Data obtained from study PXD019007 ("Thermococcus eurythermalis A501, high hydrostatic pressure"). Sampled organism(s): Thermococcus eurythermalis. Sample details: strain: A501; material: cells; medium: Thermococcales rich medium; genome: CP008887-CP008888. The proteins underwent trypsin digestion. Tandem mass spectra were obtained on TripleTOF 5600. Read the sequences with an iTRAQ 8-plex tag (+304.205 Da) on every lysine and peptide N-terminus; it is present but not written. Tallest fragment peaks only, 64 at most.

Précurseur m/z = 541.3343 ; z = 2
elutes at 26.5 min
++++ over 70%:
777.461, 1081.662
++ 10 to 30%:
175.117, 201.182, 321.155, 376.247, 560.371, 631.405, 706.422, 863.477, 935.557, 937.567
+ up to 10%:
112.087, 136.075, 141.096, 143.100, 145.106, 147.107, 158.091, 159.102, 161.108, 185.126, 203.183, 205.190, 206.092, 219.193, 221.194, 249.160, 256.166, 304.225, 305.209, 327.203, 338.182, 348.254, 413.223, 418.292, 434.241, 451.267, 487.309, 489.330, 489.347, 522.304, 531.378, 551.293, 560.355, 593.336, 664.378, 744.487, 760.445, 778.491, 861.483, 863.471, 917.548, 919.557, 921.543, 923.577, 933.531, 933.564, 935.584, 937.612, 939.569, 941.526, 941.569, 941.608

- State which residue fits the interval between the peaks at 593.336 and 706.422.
  Gap 113.086: leucine or isoleucine (L/I), residue mass 113.084.

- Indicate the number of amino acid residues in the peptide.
  7 residues.

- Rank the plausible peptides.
  1. ALAALYR 99%

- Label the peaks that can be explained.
  R-NH3 immonium at 112.087, Y immonium at 136.075, y1-NH3 at 158.091, y1 at 175.117, int. LAA at 256.166, intact tag at 305.209, y2-NH3 at 321.155, y2 at 338.182, a1 at 348.254, b1 at 376.247, y3-NH3 at 434.241, y3 at 451.267, b2 at 489.330, y4 at 522.304, b3 at 560.371, y5 at 593.336, b4 at 631.405, y6 at 706.422, b5 at 744.487, precursor at 1081.662

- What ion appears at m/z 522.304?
  mz=522.304; ion=y4; description=the last 4 residues (ALYR), charge 1+

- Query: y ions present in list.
  y1, y2, y3, y4, y5 and y6.